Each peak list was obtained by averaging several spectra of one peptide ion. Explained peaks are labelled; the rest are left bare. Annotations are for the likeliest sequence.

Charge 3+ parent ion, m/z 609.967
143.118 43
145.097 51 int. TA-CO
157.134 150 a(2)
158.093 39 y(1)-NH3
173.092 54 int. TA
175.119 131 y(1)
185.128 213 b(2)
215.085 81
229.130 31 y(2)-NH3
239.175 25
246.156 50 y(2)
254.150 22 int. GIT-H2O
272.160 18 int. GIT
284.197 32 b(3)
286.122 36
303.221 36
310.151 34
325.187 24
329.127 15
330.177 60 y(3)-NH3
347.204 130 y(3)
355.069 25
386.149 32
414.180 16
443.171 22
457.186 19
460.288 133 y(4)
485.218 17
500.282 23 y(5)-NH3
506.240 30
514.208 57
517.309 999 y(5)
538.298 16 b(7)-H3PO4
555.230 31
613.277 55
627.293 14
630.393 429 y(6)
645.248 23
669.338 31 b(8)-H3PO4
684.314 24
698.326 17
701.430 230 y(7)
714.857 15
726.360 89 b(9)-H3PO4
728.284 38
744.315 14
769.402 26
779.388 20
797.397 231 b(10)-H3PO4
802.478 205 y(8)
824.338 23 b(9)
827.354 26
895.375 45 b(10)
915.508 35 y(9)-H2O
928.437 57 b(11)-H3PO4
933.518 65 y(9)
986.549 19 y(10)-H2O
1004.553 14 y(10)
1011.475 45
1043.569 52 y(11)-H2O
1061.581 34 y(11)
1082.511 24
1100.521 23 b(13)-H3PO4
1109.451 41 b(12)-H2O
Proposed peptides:
- LAVGGAS[Phospho]MGAMTALGITAR (high)
Mods: phosphorylation on S7; Formula: C73H131N22O26PS2

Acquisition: Derived from Escherichia coli. The experiment used HCD for fragmentation.